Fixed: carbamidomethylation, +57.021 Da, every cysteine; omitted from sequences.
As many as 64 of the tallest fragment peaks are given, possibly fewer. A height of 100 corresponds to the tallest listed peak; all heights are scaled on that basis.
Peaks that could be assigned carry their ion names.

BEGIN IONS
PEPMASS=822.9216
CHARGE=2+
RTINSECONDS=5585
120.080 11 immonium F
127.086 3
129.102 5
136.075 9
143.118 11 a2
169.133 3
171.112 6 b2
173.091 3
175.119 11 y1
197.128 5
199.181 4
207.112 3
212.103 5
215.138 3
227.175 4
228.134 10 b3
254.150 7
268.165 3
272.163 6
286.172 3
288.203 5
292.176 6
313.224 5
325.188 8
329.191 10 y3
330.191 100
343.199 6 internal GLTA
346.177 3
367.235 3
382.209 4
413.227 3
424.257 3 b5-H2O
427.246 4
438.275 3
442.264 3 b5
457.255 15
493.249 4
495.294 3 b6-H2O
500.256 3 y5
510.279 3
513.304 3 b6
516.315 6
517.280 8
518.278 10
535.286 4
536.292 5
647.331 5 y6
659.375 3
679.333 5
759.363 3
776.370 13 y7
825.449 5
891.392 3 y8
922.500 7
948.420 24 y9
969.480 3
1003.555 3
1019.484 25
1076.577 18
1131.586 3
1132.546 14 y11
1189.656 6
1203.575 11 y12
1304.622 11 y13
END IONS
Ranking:
1. AVGLTALAGDEFGNGPR (99%)
Modifications: none; Formula: C71H113N21O24; Calculated mass: 1643.8267 Da; Precursor mass error: +1.2 ppm; Share of listed intensity explained: 31%; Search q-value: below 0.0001; Neutral mass: 1643.829 Da; Order taken from the database: A1-V2, L7-A8, G13-N14, G15-P16

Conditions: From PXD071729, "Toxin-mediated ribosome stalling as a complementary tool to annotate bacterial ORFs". organism=Mycobacterium tuberculosis H37Rv. Cultures induced with anhydrotetracycline 36 h, labelled with azidohomoalanine 12 h; newly synthesized proteins captured on alkyne click-chemistry resin, on-column trypsin digestion; label-free LC-MS/MS on Orbitrap Eclipse. Protein cleavage by trypsin. These spectra were measured on Orbitrap Eclipse.